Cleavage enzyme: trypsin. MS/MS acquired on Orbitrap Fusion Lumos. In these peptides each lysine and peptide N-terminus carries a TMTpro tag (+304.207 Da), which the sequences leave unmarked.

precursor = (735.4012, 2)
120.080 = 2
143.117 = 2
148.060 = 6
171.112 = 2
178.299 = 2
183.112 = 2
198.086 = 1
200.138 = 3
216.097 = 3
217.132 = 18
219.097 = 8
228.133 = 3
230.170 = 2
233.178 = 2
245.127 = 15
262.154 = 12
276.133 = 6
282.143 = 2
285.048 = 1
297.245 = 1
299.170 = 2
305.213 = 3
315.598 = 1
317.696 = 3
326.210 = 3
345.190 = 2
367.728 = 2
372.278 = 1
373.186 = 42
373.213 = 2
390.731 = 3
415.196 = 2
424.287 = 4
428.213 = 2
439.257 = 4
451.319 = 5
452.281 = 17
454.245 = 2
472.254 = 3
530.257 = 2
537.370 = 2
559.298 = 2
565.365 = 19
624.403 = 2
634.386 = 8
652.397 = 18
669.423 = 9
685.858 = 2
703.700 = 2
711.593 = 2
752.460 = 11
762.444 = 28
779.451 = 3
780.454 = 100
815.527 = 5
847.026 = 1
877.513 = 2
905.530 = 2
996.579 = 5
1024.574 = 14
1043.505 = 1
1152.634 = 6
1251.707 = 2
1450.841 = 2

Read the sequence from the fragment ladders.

Since the precursor at m/z 735.4012 has charge 2+, its neutral mass is 1468.788 Da.

b ions: N-terminus first, starting mass one proton (1.007):
b1 452.281: +451.274 = F with the terminal +304.21
b2 565.365: +113.084 = L/I
b3 652.397: +87.032 = S
b4 780.454: +128.057 = Q
b5 877.513: +97.059 = P
b6 1024.574: +147.061 = F
b7 1152.634: +128.060 = Q
b8 1251.707: +99.073 = V
From the final b ion to the whole peptide (MH+ minus water): 200.08 = possibly A + E, or C + P (order not shown)

Result: FLSQPFQV[gap 200.08], incomplete where a mass is shown. L stands for leucine or isoleucine, which have the same mass.

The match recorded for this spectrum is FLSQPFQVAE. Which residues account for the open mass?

- AE: calculated 200.080, observed 200.08
The whole peptide comes to 1468.789 Da, against 1468.788 measured.

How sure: 99%
Ion assignments:
imm. F 120.080
internal VA-CO 143.117
y1 148.060
internal VA 171.112
internal SQ-H2O 198.086
internal QV-CO 200.138
internal SQ 216.097
internal PF-CO 217.132
y2 219.097
internal QV 228.133
internal PF 245.127
internal FQ 276.133
internal QVA 299.170
intact tag 305.213
internal QPF 373.186
a1 424.287
y4-H2O 428.213
b1 452.281
internal PFQV 472.254
a2 537.370
b2 565.365
a3 624.403
b3-H2O 634.386
b3 652.397
a4 752.460
b4-H2O 762.444
b4 780.454
b5 877.513
a6 996.579
b6 1024.574
b7 1152.634
b8 1251.707